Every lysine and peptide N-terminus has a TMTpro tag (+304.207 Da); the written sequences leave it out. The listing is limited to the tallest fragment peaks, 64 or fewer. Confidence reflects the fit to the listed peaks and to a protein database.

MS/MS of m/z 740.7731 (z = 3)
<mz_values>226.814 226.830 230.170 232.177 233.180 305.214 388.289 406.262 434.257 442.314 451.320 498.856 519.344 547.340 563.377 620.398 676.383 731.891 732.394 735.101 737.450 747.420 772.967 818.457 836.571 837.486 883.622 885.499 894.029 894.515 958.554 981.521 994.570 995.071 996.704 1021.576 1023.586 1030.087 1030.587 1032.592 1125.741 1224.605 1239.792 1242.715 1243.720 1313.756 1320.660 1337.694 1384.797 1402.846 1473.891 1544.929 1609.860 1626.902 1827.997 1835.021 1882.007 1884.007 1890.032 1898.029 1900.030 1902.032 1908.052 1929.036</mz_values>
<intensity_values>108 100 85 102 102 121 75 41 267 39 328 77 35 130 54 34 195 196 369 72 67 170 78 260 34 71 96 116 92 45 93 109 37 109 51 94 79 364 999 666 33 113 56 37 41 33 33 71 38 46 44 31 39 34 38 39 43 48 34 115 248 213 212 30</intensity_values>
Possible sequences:
1) EIEAAYNELKK (prob. 0.99)
Elemental formula: C82[13C]21H169N17[15N]6O29; Monoisotopic mass: 2219.2983 Da; Mass error: -0.4 ppm; Cleavages seen: 10 of 10; Neutral mass: 2219.297 Da
Peak annotations:
* 305.21 = cleaved tag
* 406.26 = a_1
* 434.26 = b_1
* 442.31 = y_2^2+
* 451.32 = y_1
* 498.86 = y_3^2+
* 519.34 = a_2
* 547.34 = b_2
* 563.38 = y_4^2+
* 620.40 = y_5^2+
* 676.38 = b_3
* 735.10 = precursor-NH3^3+
* 737.45 = y_7^2+
* 747.42 = b_4
* 772.97 = y_8^2+
* 818.46 = b_5
* 837.49 = y_9^2+
* 883.62 = y_2
* 885.50 = b_10^2+
* 894.03 = y_10^2+
* 981.52 = b_6
* 996.70 = y_3
* 1125.74 = y_4
* 1224.61 = b_8
* 1239.79 = y_5
* 1320.66 = b_9-NH3
* 1337.69 = b_9
* 1402.85 = y_6
* 1473.89 = y_7
* 1544.93 = y_8

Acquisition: The digest was prepared with trypsin. The instrument in this experiment was Orbitrap Fusion Lumos.